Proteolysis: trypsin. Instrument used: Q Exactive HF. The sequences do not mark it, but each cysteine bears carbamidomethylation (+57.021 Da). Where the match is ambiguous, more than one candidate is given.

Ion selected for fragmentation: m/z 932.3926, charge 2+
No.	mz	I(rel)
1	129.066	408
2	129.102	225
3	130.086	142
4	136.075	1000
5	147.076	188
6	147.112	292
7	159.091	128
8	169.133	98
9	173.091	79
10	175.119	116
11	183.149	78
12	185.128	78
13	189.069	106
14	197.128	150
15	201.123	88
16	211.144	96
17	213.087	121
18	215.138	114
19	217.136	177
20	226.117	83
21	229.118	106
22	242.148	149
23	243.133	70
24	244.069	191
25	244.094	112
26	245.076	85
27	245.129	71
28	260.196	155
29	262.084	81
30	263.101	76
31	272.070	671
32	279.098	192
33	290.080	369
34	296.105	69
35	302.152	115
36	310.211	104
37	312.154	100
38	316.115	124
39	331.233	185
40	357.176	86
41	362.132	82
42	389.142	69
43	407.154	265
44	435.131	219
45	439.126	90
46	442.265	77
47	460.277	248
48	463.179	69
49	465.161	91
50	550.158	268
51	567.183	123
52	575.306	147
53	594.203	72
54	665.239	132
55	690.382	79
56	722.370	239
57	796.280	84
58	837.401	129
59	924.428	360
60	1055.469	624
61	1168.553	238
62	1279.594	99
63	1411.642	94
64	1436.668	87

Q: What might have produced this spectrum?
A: ECYDQIMSDFDEALK
Certainty: high, 99%
Could also be: none in contention

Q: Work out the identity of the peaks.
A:
y1: 147.112
y2: 260.196
y3: 331.233
y4: 460.277
y5: 575.306
y6: 722.370
y7: 837.401
y8: 924.428
y9: 1055.469
y10: 1168.553
y12: 1411.642
b2: 290.080
y1-H2O: 129.102
y1-NH3: 130.086
y4-H2O: 442.265
y11-NH3: 1279.594
b2-H2O: 272.070
b3-H2O: 435.131
b4-H2O: 550.158
a2: 262.084
int. AL: 185.128
int. IM-CO: 217.136
int. QI: 242.148
int. DQ: 244.094
int. DE: 245.076
int. IM: 245.129
int. DF: 263.101
int. YD: 279.098
int. DEA: 316.115
int. DQI: 357.176
int. YDQ: 407.154
int. CYD: 439.126
int. FDEA: 463.179
int. SDFD: 465.161
int. CYDQ: 567.183
imm. Y: 136.075

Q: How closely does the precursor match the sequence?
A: Using the theoretical m/z of 932.3924, one obtains an error of +0.2 ppm.

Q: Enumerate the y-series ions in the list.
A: y1, y2, y3, y4, y5, y6, y7, y8, y9, y10 and y12.

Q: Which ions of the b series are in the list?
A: b2.